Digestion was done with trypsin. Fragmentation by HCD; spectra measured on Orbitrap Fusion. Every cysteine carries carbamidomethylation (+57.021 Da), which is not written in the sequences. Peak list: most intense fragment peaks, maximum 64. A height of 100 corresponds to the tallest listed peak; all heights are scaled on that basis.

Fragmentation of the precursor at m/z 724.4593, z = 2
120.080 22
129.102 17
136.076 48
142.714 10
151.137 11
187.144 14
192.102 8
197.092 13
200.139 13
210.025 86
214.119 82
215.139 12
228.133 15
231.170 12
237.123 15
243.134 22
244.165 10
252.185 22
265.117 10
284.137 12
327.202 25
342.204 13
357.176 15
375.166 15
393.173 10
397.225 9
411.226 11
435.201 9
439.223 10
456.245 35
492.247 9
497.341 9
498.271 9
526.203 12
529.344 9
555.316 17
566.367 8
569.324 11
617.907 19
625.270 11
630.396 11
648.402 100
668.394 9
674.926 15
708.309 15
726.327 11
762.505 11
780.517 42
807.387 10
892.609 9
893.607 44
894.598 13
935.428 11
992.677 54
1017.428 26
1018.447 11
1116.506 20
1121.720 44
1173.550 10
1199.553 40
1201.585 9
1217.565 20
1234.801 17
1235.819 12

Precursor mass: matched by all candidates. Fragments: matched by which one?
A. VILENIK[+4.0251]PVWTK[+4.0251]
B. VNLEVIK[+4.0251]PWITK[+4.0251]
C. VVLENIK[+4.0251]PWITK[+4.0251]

B (VNLEVIK[+4.0251]PWITK[+4.0251]). Count the b and y ions that match: 4 for A, 15 for B and 8 for C.

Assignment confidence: 99%
Assignments: 151.14 (y1), 252.19 (y2), 648.40 (y5), 780.52 (y6), 893.61 (y7), 992.68 (y8), 1121.72 (y9), 1234.80 (y10), 617.91 (y10^2+), 674.93 (y11^2+), 214.12 (b2), 327.20 (b3), 456.25 (b4), 555.32 (b5), 668.39 (b6), 630.40 (y5-H2O), 762.51 (y6-H2O), 197.09 (b2-NH3), 439.22 (b4-NH3), 187.14 (IT-CO internal), 200.14 (NL-CO internal), 215.14 (IT internal), 228.13 (NL internal), 243.13 (LE internal), 284.14 (PW internal), 342.20 (LEV internal), 357.18 (NLE internal), 397.23 (PWI internal), 498.27 (PWIT internal), 529.34 (IK[+4.0251]PW internal)